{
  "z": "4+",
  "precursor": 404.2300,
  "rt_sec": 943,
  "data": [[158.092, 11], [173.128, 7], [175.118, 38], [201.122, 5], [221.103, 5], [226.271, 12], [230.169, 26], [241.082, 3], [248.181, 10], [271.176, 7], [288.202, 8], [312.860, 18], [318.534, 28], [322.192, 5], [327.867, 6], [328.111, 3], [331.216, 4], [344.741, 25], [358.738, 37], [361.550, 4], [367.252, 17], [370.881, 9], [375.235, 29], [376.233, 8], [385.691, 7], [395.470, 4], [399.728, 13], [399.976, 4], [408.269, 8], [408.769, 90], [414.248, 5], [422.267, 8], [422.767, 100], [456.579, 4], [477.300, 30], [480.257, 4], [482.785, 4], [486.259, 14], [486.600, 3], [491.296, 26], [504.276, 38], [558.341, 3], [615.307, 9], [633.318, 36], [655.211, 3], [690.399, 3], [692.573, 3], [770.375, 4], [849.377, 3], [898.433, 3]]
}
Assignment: (+229.16)-EK(+229.16)QHEESLR
Confidence: 0.99
Modifications: a TMT 6/10/11-plex tag on the N-terminus and a TMT 6/10/11-plex tag on K2 | Formula: C63[13C]8H118N18[15N]2O22 | Mass error: -1.8 ppm | Explained intensity: 57% | Source protein: Uveal autoantigen with coiled-coil domains and ankyrin repeats (UACA, Q9BZF9) | Protein positions: 356-364 | Precursor neutral mass: 1612.891 Da
Fragment annotation: b3++ = 422.767, y1 = 175.118, y4 = 504.276, b2++ = 358.738, y5 = 633.318, y3 = 375.235, b4++ = 491.296, tag ion = 230.169, p-H2O++++ = 399.728, y1-NH3 = 158.092, b5+++ = 370.881, y5-H2O = 615.307, y2 = 288.202, y6++ = 385.691, y2-NH3 = 271.176, internal SL-CO = 173.128, b4+++ = 327.867, internal SL = 201.122, y6 = 770.375, b4-NH3++ = 482.785, a1 = 331.216, p-NH3++++ = 399.976, y7 = 898.433

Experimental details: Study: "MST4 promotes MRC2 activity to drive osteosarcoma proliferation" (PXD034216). Sample origin: Homo sapiens. Digestion enzyme: trypsin. MS/MS on Orbitrap Fusion, fragmentation by HCD.